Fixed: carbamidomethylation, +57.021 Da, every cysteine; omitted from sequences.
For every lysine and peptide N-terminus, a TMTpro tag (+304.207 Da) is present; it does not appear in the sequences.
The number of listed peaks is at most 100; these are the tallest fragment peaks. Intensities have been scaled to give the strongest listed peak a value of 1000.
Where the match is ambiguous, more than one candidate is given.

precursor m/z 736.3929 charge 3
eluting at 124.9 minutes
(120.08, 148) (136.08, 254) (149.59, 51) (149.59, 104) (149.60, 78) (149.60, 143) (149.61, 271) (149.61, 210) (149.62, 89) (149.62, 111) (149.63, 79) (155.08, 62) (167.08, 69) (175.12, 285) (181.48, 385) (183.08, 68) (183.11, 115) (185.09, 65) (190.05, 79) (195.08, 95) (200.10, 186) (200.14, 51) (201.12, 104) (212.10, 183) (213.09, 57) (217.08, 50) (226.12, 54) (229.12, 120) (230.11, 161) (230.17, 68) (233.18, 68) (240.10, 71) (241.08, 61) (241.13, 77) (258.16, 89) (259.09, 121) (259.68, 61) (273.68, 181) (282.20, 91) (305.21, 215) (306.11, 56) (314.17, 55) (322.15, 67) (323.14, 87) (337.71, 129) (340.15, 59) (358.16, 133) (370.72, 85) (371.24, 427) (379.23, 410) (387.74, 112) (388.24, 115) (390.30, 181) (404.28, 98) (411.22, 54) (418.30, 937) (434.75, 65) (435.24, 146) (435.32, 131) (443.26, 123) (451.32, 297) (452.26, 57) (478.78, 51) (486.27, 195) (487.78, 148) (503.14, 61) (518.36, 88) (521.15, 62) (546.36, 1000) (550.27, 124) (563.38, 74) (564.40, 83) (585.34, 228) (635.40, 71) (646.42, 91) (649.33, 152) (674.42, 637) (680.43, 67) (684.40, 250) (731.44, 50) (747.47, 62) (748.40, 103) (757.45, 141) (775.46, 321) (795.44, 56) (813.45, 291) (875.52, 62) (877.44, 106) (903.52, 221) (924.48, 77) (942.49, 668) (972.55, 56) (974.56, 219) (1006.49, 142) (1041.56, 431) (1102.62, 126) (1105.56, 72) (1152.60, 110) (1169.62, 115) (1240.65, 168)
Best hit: LQQTQAQVEEVVDIM[Oxidation]R
Reliability: almost certain
Runners-up: nothing close
Modifications: oxidation on M15; Chemical formula: C87[13C]7H160N24[15N]2O32S; Mass error: -0.9 ppm; Explained intensity: 55%; Cleavages seen: 15 of 15; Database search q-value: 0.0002; Protein match: Vesicle-associated membrane protein 1 (Vamp1, Q62442); Position in protein: 34-49; Species: Mus musculus; Neutral mass: 2206.157 Da; Residues the ladder does not order: none
Marked peaks:
m/z 175.12: y1
m/z 258.16: y2-CH4SO
m/z 305.21: intact tag
m/z 314.17: internal VVD
m/z 322.15: y2
m/z 340.15: internal VEE-H2O
m/z 358.16: internal VEE
m/z 371.24: y3-CH4SO
m/z 390.30: a1
m/z 418.30: b1
m/z 435.24: y3
m/z 486.27: y4-CH4SO
m/z 518.36: a2
m/z 546.36: b2
m/z 550.27: y4
m/z 585.34: y5-CH4SO
m/z 646.42: a3
m/z 649.33: y5
m/z 674.42: b3
m/z 684.40: y6-CH4SO
m/z 747.47: a4
m/z 748.40: y6
m/z 757.45: b4-H2O
m/z 775.46: b4
m/z 813.45: y7-CH4SO
m/z 875.52: a5
m/z 877.44: y7
m/z 903.52: b5
m/z 942.49: y8-CH4SO
m/z 974.56: b6
m/z 1006.49: y8
m/z 1041.56: y9-CH4SO
m/z 1102.62: b7
m/z 1105.56: y9
m/z 1169.62: y10-CH4SO
m/z 1240.65: y11-CH4SO

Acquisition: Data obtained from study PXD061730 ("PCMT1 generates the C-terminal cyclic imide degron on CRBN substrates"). The study covers Homo sapiens and Mus musculus. Sample details: run type: fraction series; material: hippocampus; tmt channels: wild type and Crbn knockout mice (4 each); fraction: 4. The proteins underwent trypsin digestion. Spectra were acquired by HCD fragmentation; the instrument was Orbitrap Eclipse.